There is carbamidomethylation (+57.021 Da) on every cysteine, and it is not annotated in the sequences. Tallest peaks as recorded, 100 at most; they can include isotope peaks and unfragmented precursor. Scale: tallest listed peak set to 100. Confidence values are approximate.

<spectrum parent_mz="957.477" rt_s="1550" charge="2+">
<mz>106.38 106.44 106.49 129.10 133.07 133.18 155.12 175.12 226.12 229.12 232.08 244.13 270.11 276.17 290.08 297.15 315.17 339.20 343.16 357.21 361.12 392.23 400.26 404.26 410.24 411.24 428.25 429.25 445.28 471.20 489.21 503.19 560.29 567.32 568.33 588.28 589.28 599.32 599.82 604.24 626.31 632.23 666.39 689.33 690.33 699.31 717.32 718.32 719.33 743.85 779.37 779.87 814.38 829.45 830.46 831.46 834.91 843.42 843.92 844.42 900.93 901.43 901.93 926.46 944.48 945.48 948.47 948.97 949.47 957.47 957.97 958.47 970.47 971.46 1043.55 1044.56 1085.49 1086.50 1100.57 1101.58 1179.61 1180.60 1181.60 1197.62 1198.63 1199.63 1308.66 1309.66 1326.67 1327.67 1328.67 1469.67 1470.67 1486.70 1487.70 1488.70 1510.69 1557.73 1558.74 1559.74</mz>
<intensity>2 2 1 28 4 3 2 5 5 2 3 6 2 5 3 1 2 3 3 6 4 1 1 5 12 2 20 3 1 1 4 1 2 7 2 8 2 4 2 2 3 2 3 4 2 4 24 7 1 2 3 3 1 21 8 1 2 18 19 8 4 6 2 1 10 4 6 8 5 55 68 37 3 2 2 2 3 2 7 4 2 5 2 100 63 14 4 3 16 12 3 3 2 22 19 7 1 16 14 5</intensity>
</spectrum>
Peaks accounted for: y1 +R = 175.12; y2 +T = 276.17; y3 +K = 404.26; y4 +Y = 567.32; y5 +V = 666.39; y6 +Y = 829.45; y7 +D = 944.48; y8 +V = 1043.55; y9 +G = 1100.57; y10 +P = 1197.62; y10^2+ = 599.32; y11 +E = 1326.67; y12 +C = 1486.70; y12^2+ = 743.85; y13 +A = 1557.73; y13^2+ = 779.37; y14^2+ +K = 843.42; y15^2+ +D = 900.93; b2 +LD = 229.12; b3 +K = 357.21; b4 +A = 428.25; b5 +C = 588.28; b6 +E = 717.32; b7 +P = 814.38; b9 +GV = 970.47; b10 +D = 1085.49; b13 +YVY = 1510.69; y10-H2O = 1179.61; y10-NH3 = 1180.60; y11-H2O = 1308.66; y12-NH3 = 1469.67; b3-H2O = 339.20; b4-H2O = 410.24; b6-H2O = 699.31; a4 = 400.26; a5 = 560.29; a6 = 689.33; prec-H2O^2+ = 948.47; prec-NH3^2+ = 948.97; prec^2+ = 957.47; int. AC = 232.08; int. DK = 244.13; int. CE = 290.08; int. DKA = 315.17; int. ACE = 361.12; int. KACE = 489.21; b4-H2O isotope = 411.24; b4 isotope = 429.25; y4 isotope = 568.33; b5 isotope = 589.28; y10^2+ isotope = 599.82; a6 isotope = 690.33; b6 isotope = 718.32; b6 2nd isotope = 719.33; y13^2+ isotope = 779.87; y6 isotope = 830.46; y6 2nd isotope = 831.46; y14^2+ isotope = 843.92; y14^2+ 2nd isotope = 844.42; y15^2+ isotope = 901.43; y15^2+ 2nd isotope = 901.93; y7 isotope = 945.48; prec-NH3^2+ isotope = 949.47; prec^2+ isotope = 957.97; prec^2+ 2nd isotope = 958.47; b9 isotope = 971.46; y8 isotope = 1044.56; b10 isotope = 1086.50; y9 isotope = 1101.58; y10-NH3 isotope = 1181.60; y10 isotope = 1198.63; y10 2nd isotope = 1199.63; y11-H2O isotope = 1309.66; y11 isotope = 1327.67; y11 2nd isotope = 1328.67; y12-NH3 isotope = 1470.67; y12 isotope = 1487.70; y12 2nd isotope = 1488.70; y13 isotope = 1558.74; y13 2nd isotope = 1559.74
Candidates, best first:
1. LDKACEPGVDYVYKTR, secure, 99%
PTMs: only the fixed ones
Molecular formula: C84H132N22O27S
Precursor neutral mass: 1912.939 Da
Residues the ladder does not order: none

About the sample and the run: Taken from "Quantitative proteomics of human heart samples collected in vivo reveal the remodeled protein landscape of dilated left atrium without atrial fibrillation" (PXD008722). The sample is from Homo sapiens. Deep label-free proteomics of cardiac biopsies taken during mitral valve surgery from patients with mitral valve regurgitation and dilated left atrium but no atrial fibrillation, comparing right atrium, left atrium and left ventricle. These runs cover only right atrial biopsies from three individuals, each pre-fractionated into 12 high-pH fractions. Recorded for this sample: material: right atrium biopsy; clinical group: mitral valve regurgitation; fraction: 7. The peptides come from proteins digested with trypsin. Note that the data were acquired on Q Exactive with HCD fragmentation.